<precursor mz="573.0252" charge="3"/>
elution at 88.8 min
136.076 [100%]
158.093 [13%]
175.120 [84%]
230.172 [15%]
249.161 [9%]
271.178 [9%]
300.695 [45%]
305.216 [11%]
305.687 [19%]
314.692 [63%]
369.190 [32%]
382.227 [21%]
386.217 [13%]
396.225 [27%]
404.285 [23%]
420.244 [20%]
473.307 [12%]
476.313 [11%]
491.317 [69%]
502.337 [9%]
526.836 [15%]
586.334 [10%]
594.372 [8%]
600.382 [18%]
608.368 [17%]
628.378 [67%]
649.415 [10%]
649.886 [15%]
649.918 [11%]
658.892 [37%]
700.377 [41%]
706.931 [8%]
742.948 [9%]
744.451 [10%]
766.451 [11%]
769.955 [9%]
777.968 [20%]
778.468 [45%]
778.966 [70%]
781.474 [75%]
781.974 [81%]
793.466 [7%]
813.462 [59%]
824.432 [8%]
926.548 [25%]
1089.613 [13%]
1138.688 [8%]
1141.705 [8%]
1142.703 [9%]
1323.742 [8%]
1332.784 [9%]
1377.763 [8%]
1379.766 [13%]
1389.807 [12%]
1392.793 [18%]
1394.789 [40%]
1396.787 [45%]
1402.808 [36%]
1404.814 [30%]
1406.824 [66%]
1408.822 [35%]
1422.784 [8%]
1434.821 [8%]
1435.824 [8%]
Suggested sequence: [TMTpro]-DK[TMTpro]VTYTLLR
Confidence in the match: 99%
Modified residues: a TMTpro tag on the N-terminus and a TMTpro tag on K2
Elemental formula: C66[13C]14H135N15[15N]4O21
Calculated mass: 1716.0431 Da
Mass error: +6.2 ppm
Bonds covered: 6 of 8
Protein: Electrogenic sodium bicarbonate cotransporter 1 (Slc4a4, O88343)
Location: 202-210
Taxon: Mus musculus
Precursor neutral mass: 1716.054 Da
Assignments: imm Y 136.076; y1-NH3 158.093; y1 175.120; y2-NH3 271.178; tag ion 305.216; b1 420.244; b3++ 476.313; y4 502.337; b4++ 526.836; b5++ 608.368; y8++ 649.415; b6-H2O++ 649.886; y8++ isotope 649.918; b6++ 658.892; y6 766.451

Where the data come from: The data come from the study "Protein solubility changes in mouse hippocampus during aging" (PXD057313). Source organism: Mus musculus. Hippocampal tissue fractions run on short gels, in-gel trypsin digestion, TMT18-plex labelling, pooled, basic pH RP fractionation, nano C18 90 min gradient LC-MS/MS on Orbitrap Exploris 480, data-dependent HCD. Sample details: run type: fraction series; material: hippocampus; fraction: 15. Digestion: trypsin. Setup: Orbitrap Exploris 480, HCD.